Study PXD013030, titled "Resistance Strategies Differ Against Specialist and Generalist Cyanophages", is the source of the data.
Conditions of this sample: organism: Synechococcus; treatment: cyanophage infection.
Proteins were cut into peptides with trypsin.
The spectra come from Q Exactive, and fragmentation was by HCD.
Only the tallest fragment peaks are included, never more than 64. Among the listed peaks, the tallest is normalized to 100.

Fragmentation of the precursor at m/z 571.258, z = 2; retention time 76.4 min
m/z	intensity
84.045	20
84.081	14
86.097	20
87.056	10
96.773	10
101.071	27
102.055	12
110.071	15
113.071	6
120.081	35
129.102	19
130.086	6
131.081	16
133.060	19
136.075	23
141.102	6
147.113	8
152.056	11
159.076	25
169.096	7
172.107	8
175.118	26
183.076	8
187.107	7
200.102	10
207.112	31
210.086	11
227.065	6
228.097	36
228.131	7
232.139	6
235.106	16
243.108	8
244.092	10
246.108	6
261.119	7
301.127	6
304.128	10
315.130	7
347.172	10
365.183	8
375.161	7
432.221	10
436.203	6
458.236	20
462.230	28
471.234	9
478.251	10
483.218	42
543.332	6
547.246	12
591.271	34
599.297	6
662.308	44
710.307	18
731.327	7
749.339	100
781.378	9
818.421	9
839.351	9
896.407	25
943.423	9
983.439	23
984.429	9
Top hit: ASSFSAESAER (prob. 99%)
Modifications: none
Molecular formula: C46H72N14O20
Theoretical neutral mass: 1140.5047 Da
Explained intensity: 53%
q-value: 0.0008
Neutral mass: 1140.501 Da
Residues the ladder does not order: A1-S2, S8-E10
Ion assignments:
84.045	20	immonium E-H2O
84.081	14	unknown
86.097	20	unknown
87.056	10	unknown
96.773	10	unknown
101.071	27	unknown
102.055	12	immonium E
110.071	15	unknown
113.071	6	unknown
120.081	35	immonium F
129.102	19	unknown
130.086	6	unknown
131.081	16	a2
133.060	19	unknown
136.075	23	unknown
141.102	6	unknown
147.113	8	unknown
152.056	11	unknown
159.076	25	b2
169.096	7	unknown
172.107	8	unknown
175.118	26	y1
183.076	8	unknown
187.107	7	unknown
200.102	10	unknown
207.112	31	internal SF-CO
210.086	11	unknown
227.065	6	unknown
228.097	36	b3-H2O
228.131	7	unknown
232.139	6	unknown
235.106	16	internal SF
243.108	8	unknown
244.092	10	unknown
246.108	6	b3
261.119	7	unknown
301.127	6	unknown
304.128	10	unknown
315.130	7	unknown
347.172	10	unknown
365.183	8	unknown
375.161	7	b4-H2O
432.221	10	unknown
436.203	6	unknown
458.236	20	unknown
462.230	28	y4
471.234	9	unknown
478.251	10	unknown
483.218	42	y9-H2O²⁺
543.332	6	unknown
547.246	12	unknown
591.271	34	y5
599.297	6	unknown
662.308	44	y6
710.307	18	unknown
731.327	7	y7-H2O
749.339	100	y7
781.378	9	unknown
818.421	9	unknown
839.351	9	unknown
896.407	25	y8
943.423	9	unknown
983.439	23	y9
984.429	9	unknown